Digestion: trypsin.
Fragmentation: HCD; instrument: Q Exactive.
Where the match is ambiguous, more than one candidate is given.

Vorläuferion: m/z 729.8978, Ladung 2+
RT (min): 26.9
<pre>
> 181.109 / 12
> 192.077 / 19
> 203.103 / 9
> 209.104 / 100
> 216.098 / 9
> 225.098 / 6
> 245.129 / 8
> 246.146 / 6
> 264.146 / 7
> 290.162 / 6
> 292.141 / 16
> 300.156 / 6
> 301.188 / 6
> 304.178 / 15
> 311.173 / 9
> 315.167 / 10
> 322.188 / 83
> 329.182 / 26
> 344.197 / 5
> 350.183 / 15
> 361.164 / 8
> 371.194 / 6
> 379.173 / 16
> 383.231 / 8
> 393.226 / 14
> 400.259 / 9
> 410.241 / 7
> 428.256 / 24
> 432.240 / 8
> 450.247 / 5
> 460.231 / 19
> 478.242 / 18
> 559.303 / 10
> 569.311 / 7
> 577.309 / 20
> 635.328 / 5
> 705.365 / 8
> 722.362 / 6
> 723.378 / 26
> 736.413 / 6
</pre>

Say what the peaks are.
| m/z | ion |
|---|---|
| 246.146 | y2 +VQ |
| 432.240 | y4 +SV |
| 569.311 | y5 +H |
| 723.378 | y7 +PG |
| 209.104 | b2 +AH |
| 322.188 | b3 +L |
| 393.226 | b4 +A |
| 736.413 | b7 +PFV |
| 705.365 | y7-H2O |
| 304.178 | b3-H2O |
| 181.109 | a2 |
| 225.098 | internal HS |
| 245.129 | internal PF |
| 292.141 | internal PGH |
| 344.197 | internal PFV |
| 379.173 | internal PGHS |
| 478.242 | internal PGHSV |
| 577.309 | internal PGHSVV |
| 635.328 | internal PFVPGH |

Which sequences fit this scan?
AHLAPFVPGHSVVQ
Probability correct: 0.99

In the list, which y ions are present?
y2, y4, y5 and y7.

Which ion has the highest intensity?
m/z 209.104 is identified as b2, representing the first 2 residues (AH), charge 1+.

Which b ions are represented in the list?
b2, b3, b4 and b7.